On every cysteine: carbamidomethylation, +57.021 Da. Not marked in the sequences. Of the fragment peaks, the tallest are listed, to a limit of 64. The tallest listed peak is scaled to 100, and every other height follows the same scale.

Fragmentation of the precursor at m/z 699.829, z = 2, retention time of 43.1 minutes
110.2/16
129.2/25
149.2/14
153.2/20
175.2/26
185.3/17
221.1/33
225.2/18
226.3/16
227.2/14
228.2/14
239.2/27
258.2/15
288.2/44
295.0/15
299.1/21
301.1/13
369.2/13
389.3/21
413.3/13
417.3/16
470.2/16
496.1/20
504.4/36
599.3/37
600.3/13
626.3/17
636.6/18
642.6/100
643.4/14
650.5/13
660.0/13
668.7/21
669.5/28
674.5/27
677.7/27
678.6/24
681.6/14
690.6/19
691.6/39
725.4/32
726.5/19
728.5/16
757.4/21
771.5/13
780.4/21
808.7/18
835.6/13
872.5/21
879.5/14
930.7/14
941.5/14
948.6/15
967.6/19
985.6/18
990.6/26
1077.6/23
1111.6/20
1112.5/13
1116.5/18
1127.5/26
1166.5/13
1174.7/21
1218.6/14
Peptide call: DYIPVDQEELR with a sodium ion in place of a proton (+21.982 Da); the site is not settled, 0.90
Peak identities:
175.2  y1
288.2  y2
417.3  y3
674.5  y5
985.6  y8
301.1  b2
725.4  b6
1111.6  b9
771.5  y6-H2O
967.6  y8-H2O
835.6  b7-H2O
110.2  a1
726.5  b6 iso1
1112.5  b9 iso1

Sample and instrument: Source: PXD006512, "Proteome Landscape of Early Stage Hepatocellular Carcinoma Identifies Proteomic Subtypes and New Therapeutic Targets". Origin (species): Homo sapiens. Proteins were proteolysed with trypsin. Acquired on Orbitrap Fusion with HCD. Fragment tolerance: 0.5 m/z.